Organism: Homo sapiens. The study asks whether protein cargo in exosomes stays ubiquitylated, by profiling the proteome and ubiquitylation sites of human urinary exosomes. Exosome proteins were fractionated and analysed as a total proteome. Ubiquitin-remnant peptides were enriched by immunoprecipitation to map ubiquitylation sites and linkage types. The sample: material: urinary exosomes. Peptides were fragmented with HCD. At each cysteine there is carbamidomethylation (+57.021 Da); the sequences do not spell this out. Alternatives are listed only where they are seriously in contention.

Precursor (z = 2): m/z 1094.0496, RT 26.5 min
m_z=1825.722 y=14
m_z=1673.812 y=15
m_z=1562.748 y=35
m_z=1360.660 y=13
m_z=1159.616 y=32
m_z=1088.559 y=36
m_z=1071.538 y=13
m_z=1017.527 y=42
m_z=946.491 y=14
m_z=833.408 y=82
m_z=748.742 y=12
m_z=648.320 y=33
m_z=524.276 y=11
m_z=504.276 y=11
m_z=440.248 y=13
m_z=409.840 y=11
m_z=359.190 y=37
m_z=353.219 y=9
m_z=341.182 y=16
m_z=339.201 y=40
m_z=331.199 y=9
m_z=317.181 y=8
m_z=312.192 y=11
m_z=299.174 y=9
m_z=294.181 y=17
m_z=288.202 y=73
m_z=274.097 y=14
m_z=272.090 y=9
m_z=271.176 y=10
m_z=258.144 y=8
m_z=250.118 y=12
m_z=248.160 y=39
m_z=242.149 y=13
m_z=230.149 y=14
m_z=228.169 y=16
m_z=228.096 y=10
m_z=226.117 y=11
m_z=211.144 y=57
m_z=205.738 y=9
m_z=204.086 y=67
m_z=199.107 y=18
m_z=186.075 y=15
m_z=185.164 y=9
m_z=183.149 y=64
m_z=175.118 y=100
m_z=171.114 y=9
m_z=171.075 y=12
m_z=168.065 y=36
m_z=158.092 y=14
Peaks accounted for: [(175.12, "y1"), (288.20, "y2"), (648.32, "y6"), (833.41, "y8"), (946.49, "y9"), (1017.53, "y10"), (1088.56, "y11"), (1360.66, "y14"), (158.09, "y1-NH3"), (271.18, "y2-NH3"), (1071.54, "y11-NH3"), (242.15, "internal AIG"), (294.18, "internal TPL-H2O"), (312.19, "internal TPL"), (339.20, "internal PLQ"), (440.25, "internal TPLQ")]
Interpretation: VSTPLQGGSNSAAAIGQSSGELR, fairly high
Molecular formula: C89H151N29O35; Monoisotopic mass: 2186.0927 Da; From protein: Beta-1,4-galactosyltransferase 1 (B4GALT1, P15291); Taxon: Homo sapiens; Stretches of unproven order: V1-S9, N10-A12, G16-Q17, S18-E21